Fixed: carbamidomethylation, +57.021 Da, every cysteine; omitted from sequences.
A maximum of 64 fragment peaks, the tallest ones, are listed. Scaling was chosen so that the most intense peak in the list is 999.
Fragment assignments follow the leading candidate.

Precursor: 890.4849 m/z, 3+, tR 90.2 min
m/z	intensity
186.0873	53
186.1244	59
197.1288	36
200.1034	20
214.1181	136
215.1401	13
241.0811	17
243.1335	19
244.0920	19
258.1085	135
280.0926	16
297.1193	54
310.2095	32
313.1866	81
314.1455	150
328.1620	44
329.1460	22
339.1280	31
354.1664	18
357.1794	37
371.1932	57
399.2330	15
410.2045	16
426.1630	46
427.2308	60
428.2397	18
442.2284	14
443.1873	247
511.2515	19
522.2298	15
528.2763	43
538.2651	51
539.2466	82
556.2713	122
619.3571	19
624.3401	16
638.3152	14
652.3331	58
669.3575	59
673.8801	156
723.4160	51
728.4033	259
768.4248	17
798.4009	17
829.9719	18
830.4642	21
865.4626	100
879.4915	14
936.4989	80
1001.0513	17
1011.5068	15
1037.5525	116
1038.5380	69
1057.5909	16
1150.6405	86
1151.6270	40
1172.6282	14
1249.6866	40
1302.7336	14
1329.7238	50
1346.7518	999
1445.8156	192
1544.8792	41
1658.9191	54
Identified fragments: {"186.0873": "b2", "186.1244": "int(NV-CO)", "197.1288": "int(VP)", "200.1034": "int(AQ)", "214.1181": "int(NV)", "215.1401": "int(LT)", "243.1335": "int(EI)", "244.0920": "int(EN)", "258.1085": "int(QE)", "297.1193": "b3-NH3", "310.2095": "int(PVL)", "313.1866": "int(VNV)", "314.1455": "b3", "328.1620": "int(NVN)", "329.1460": "int(AQE)", "357.1794": "int(LEN)", "371.1932": "int(QEI)", "426.1630": "b4-NH3", "427.2308": "int(NVNV)", "442.2284": "int(AQEI)", "443.1873": "b4", "528.2763": "a5", "538.2651": "b5-H2O", "539.2466": "b5-NH3", "556.2713": "b5", "619.3571": "int(PVLTAH)", "652.3331": "b6-NH3", "669.3575": "b6", "673.8801": "y12++", "723.4160": "y13++", "728.4033": "y6", "798.4009": "b7", "829.9719": "y15++", "865.4626": "y7", "879.4915": "y16++", "936.4989": "y8", "1001.0513": "y18++", "1011.5068": "b9", "1037.5525": "y9", "1057.5909": "y19++", "1150.6405": "y10", "1249.6866": "y11", "1329.7238": "y12-NH3", "1346.7518": "y12", "1445.8156": "y13", "1544.8792": "y14", "1658.9191": "y15"}
Possible peptides:
1) NAQEILENVNVVPVLTAHPTQVQR (confidence 0.99)
Mods: none
Elemental formula: C116H193N35O37
Theoretical neutral mass: 2668.4297 Da
Explained intensity: 92%
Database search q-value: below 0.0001
Protein: Phosphoenolpyruvate carboxylase (ppc, Q8DV10)
Location: 121-144
Precursor neutral mass: 2668.433 Da

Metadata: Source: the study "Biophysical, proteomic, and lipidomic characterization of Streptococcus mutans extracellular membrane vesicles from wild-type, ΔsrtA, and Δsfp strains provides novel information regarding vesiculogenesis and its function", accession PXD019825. Sample origin: Streptococcus mutans serotype C. Conditions of this sample: material: cytoplasmic membrane; medium: Terleckyj defined medium; genotype: sfp deletion. Protease for the digest: trypsin. MS used: Q Exactive HF.